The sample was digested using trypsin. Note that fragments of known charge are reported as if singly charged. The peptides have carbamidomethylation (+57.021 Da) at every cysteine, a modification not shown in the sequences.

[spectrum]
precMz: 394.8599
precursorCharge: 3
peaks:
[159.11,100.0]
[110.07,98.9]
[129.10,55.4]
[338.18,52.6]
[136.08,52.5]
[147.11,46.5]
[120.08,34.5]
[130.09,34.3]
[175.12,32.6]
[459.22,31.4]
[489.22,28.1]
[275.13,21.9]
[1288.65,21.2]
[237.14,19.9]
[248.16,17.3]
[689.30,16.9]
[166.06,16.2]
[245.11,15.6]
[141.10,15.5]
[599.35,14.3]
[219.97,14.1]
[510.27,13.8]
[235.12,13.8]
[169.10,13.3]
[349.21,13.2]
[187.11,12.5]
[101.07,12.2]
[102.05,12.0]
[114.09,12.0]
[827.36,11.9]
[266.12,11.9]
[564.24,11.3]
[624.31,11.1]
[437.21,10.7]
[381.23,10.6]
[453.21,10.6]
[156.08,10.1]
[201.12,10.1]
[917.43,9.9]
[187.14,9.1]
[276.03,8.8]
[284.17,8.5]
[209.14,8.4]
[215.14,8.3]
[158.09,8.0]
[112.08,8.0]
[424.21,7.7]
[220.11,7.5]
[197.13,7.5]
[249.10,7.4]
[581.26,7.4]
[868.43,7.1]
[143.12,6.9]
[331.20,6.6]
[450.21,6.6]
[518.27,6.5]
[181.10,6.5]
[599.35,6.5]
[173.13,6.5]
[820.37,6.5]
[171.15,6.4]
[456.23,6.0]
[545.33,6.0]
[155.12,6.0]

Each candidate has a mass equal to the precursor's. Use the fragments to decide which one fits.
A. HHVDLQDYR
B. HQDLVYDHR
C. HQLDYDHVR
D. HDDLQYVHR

A.

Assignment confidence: 0.99
Fragment matches: imm(Q) (101.07); imm(H) (110.07); imm(Y) (136.08); y(1)-NH3 (158.09); y(1) (175.12); b(4) 2+ (245.11); b(2) (275.13); y(2) (338.18); y(3) (453.21); b(4) (489.22); y(4)-NH3 (564.24); y(4) (581.26)